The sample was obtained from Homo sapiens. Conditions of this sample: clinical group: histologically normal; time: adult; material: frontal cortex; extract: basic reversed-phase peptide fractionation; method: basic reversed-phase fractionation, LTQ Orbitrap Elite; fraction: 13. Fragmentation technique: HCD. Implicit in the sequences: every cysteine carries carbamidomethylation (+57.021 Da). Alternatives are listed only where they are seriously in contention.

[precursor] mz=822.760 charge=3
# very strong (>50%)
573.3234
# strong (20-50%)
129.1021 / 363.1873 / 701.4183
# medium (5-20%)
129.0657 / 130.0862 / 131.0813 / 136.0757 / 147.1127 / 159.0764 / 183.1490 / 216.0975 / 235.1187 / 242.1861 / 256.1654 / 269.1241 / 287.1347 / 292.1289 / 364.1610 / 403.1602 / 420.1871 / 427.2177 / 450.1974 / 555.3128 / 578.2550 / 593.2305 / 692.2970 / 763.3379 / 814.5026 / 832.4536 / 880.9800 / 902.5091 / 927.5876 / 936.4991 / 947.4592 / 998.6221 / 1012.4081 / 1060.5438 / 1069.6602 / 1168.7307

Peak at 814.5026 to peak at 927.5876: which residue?
The two peaks differ by 113.0850; this matches leucine or isoleucine (L/I), residue mass 113.0841.

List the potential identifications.
ASQYQQPHENDVAALLKPISEK (0.99)

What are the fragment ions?
- y1-H2O, 129.1021
- y1-NH3, 130.0862
- a2, 131.0813
- Imm-Y, 136.0757
- y1, 147.1127
- b2, 159.0764
- SQ internal, 216.0975
- PH internal, 235.1187
- LK internal, 242.1861
- AAL internal, 256.1654
- b3-H2O, 269.1241
- b3, 287.1347
- QY internal, 292.1289
- y3, 363.1873
- PHE internal, 364.1610
- QYQ internal, 420.1871
- PISE internal, 427.2177
- b4, 450.1974
- y5-H2O, 555.3128
- y5, 573.3234
- b5, 578.2550
- PHEND internal, 593.2305
- PHENDV internal, 692.2970
- y6, 701.4183
- y7, 814.5026
- y15++, 832.4536
- y16++, 880.9800
- y8, 927.5876
- y17-NH3++, 936.4991
- y9, 998.6221
- y10, 1069.6602
- y11, 1168.7307